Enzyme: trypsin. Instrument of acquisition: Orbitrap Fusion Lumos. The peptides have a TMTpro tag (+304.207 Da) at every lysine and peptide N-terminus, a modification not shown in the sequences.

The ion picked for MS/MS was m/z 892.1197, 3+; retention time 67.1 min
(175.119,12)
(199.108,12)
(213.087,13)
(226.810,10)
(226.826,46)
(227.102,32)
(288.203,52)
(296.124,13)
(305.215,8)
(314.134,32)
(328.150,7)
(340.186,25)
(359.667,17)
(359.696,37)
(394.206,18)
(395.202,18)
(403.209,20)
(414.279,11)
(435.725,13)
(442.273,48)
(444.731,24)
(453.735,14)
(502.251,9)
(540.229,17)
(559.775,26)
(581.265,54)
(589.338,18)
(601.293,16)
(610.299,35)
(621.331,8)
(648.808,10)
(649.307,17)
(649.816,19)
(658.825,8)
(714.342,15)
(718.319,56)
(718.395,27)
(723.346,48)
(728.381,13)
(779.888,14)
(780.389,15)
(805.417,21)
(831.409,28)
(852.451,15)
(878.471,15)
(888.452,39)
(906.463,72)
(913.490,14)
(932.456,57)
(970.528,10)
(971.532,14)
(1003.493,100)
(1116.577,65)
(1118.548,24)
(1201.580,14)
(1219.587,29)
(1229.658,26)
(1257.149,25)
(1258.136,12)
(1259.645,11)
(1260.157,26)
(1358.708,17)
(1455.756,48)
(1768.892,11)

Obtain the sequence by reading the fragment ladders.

Converting the precursor at m/z 892.1197 (3+) to neutral mass gives 2673.337 Da.

We read the y series from the C-terminus, starting from water plus a proton (19.018):
y1 175.119: +156.101 = R
y3 395.202: +220.083 = a gap (could be G + Y, in either order)
y ion 581.265: +186.063 = a gap (could be W, or A + D, or E + G, in either order)
y ion 718.319: +137.054 = H
y ion 831.409: +113.090 = L/I
y ion 932.456: +101.047 = T
y ion 1003.493: +71.037 = A
y ion 1116.577: +113.084 = L/I
y ion 1229.658: +113.081 = L/I
y ion 1358.708: +129.050 = E
y ion 1455.756: +97.048 = P
y ion 1768.892: +313.136 = residues not identified by this step
Mass difference, last y ion to MH+: 905.45 = residues not identified by this step

b fragments, read from the N-terminus, starting with one proton (1.007):
b1 442.273: +441.266 = H with the terminal +304.21
b2 589.338: +147.065 = F
b4 805.417: +216.079 = a gap (could be C + L/I, or D + T, or E + S, in either order)
b5 906.463: +101.046 = T
b7 1118.548: +212.085 = a gap (could be D + P, in either order)
b8 1219.587: +101.039 = T

Reading, N- to C-terminus: HF[gap 216.079]T[gap 212.085]TPELLATLH[gap 186.063][gap 220.083]R (unresolved stretches are given as masses). Each L may be isoleucine.

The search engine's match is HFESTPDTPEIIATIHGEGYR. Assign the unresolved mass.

- ES: calculated 216.075, observed 216.079
- PD: calculated 212.080, observed 212.085
- GE: calculated 186.064, observed 186.063
- GY: calculated 220.085, observed 220.083
Its calculated mass is 2673.336 Da, and the precursor gives 2673.337.

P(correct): 99%
Peak annotations: y1 (175.119), int. TP (199.108), int. PD (213.087), int. PE (227.102), int. TPD-H2O (296.124), cleaved tag (305.215), int. TPD (314.134), int. TPE (328.150), int. PEI (340.186), y6++ (359.667), b3++ (359.696), b4-H2O++ (394.206), y3 (395.202), b4++ (403.209), a1 (414.279), b1 (442.273), b5-H2O++ (444.731), b5++ (453.735), y9++ (502.251), int. PDTPE (540.229), b7++ (559.775), y5 (581.265), b2 (589.338), b8-H2O++ (601.293), b8++ (610.299), b9-H2O++ (649.816), b9++ (658.825), b10-H2O++ (714.342), y6 (718.319), b10++ (723.346), y13++ (728.381), b11++ (779.888), b11++ isotope (780.389), b4 (805.417), y7 (831.409), a5 (878.471), b5-H2O (888.452), b5 (906.463), y8 (932.456), y9 (1003.493), y10 (1116.577), b7 (1118.548), b8-H2O (1201.580), b8 (1219.587), y11 (1229.658), y12 (1358.708), y13 (1455.756), y16 (1768.892)